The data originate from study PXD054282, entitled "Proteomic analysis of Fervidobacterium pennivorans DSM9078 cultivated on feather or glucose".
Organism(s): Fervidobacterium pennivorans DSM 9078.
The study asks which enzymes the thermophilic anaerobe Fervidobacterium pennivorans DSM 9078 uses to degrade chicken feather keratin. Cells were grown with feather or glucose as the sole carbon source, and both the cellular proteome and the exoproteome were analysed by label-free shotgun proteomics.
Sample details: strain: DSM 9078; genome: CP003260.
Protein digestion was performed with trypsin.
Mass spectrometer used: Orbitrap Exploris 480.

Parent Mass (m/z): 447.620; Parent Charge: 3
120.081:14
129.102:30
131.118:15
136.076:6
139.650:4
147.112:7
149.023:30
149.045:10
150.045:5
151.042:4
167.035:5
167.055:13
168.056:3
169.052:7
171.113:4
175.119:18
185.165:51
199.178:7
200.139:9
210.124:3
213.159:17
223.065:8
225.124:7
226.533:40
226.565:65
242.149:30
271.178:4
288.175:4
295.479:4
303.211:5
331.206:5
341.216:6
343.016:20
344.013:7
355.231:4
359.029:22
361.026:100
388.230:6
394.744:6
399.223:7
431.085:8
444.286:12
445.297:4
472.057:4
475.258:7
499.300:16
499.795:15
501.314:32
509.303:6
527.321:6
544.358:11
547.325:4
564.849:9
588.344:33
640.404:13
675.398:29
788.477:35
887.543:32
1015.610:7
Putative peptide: VLLQVLMQLKR, very high, 99%
Chemical formula: C61H113N17O14S
Calculated mass: 1339.8374 Da
Intensity explained: 30%
Cleavages seen: 8 of 10
Organism: Fervidobacterium pennivorans
Neutral mass: 1339.838 Da
Order taken from the database: V1-L2, Q8-L9
Fragment ions:
120.081:14 [none]
129.102:30 [none]
131.118:15 [none]
136.076:6 [none]
139.650:4 [none]
147.112:7 [none]
149.023:30 [none]
149.045:10 [none]
150.045:5 [none]
151.042:4 [none]
167.035:5 [none]
167.055:13 [none]
168.056:3 [none]
169.052:7 [none]
171.113:4 [none]
175.119:18 [y1]
185.165:51 [a2]
199.178:7 [none]
200.139:9 [y3-NH3 2+]
210.124:3 [none]
213.159:17 [b2]
223.065:8 [none]
225.124:7 [none]
226.533:40 [none]
226.565:65 [none]
242.149:30 [none]
271.178:4 [none]
288.175:4 [none]
295.479:4 [none]
303.211:5 [y2]
331.206:5 [none]
341.216:6 [internal-LQV]
343.016:20 [none]
344.013:7 [none]
355.231:4 [internal-LLQ]
359.029:22 [none]
361.026:100 [none]
388.230:6 [none]
394.744:6 [y6 2+]
399.223:7 [none]
431.085:8 [none]
444.286:12 [y7 2+]
445.297:4 [none]
472.057:4 [none]
475.258:7 [none]
499.300:16 [none]
499.795:15 [y8-NH3 2+]
501.314:32 [none]
509.303:6 [none]
527.321:6 [y4-NH3]
544.358:11 [y4]
547.325:4 [none]
564.849:9 [y9 2+]
588.344:33 [none]
640.404:13 [none]
675.398:29 [y5]
788.477:35 [y6]
887.543:32 [y7]
1015.610:7 [y8]